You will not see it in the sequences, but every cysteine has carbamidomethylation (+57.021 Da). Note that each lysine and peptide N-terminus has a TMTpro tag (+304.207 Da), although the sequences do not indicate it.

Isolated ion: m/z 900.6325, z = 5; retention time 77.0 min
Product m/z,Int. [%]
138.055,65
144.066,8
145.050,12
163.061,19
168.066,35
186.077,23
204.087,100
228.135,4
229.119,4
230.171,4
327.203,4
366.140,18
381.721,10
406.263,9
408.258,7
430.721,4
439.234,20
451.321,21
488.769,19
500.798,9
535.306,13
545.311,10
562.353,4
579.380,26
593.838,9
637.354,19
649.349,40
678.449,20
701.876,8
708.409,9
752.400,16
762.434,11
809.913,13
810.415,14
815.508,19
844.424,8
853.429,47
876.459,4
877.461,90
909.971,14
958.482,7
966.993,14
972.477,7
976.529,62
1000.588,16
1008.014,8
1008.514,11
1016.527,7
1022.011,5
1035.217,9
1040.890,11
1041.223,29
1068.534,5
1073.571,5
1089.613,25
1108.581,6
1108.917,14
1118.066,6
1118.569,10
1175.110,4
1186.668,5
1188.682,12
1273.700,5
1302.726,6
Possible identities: {"TENLDVIVN[+1378.4757]ISDTESWGQHVQK": 0.90}
Elemental formula: C176[13C]14H306N34[15N]4O85; Monoisotopic mass: 4498.1141 Da; Mass error: +2.7 ppm; Explained intensity: 85%; Bond coverage: 20 of 21; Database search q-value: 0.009; From protein: Sodium/potassium-transporting ATPase subunit beta-2 (Atp1b2, P14231); Organism: Mus musculus; Measured neutral mass: 4498.126 Da; Order not fixed by the main ion series: G17-Q18
Peak assignments:
138.055	ox HexNAc fragment
144.066	ox HexNAc fragment
168.066	ox HexNAc-2H2O
186.077	ox HexNAc-H2O
204.087	ox HexNAc
228.135	internal NL
229.119	internal LD
327.203	internal IVN
366.140	ox HexHexNAc
406.263	b1
408.258	y4++
451.321	y1
500.798	y6++
535.306	b2
562.353	y2-NH3
579.380	y2
593.838	y7++
637.354	y8++
649.349	b3
678.449	y3
701.876	y9++
752.400	y10++
762.434	b4
809.913	y11++
810.415	y11++ iso1
815.508	y4
844.424	y12-H2O++
853.429	y12++
877.461	b5
909.971	y13++
958.482	y14-NH3++
966.993	y14++
976.529	b6
1000.588	y6
1008.014	y15-NH3++
1008.514	y15-NH3++ iso1
1016.527	y15++
1040.890	Y0+++
1041.223	Y0+++ iso1
1089.613	b7
1108.581	Y1+++
1108.917	Y1+++ iso1
1186.668	y7
1188.682	b8
1273.700	y8
1302.726	b9

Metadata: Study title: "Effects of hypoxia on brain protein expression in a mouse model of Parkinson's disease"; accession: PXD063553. Sample: Mus musculus. Sample conditions: strain: C57BL/6J; material: substantia nigra; extract: phosphopeptide enrichment (Fe-NTA); method: TMTpro multiplex, Orbitrap LC-MS/MS; mixed conditions: alpha-synuclein monomer or preformed fibril injection, normoxia (21% oxygen) or hypoxia (11% oxygen). Enzyme used for proteolysis: trypsin. MS2 fragmentation method: HCD.